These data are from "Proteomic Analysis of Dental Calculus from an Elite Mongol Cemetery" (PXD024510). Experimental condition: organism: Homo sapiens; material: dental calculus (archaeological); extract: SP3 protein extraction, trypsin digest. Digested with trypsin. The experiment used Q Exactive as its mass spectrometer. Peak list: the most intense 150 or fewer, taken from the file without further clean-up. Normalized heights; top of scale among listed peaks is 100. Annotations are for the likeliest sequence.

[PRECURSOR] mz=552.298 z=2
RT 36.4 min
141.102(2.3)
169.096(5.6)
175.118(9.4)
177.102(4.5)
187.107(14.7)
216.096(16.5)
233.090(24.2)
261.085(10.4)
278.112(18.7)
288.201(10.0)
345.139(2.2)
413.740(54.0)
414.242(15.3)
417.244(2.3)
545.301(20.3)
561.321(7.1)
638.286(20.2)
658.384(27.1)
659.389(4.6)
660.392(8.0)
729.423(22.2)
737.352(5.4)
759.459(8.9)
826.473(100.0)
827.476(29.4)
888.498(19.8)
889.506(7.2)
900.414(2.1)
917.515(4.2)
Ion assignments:
ion	m/z
y1	175.118
y2	288.201
y3	417.244
y4	545.301
y5	658.384
y6	729.423
y7	826.473
y7++	413.740
b2	278.112
b2-NH3	261.085
int PA-CO	141.102
int PA	169.096
y7++ iso1	414.242
y5 iso1	659.389
y7 iso1	827.476
Candidate sequences:
1) YNPALQELR	0.99
Mods: none
Calculated monoisotopic mass: 1102.5771 Da
Matched intensity: 70%
Bond coverage: 7 of 8
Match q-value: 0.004
Stretches of unproven order: Y1-N2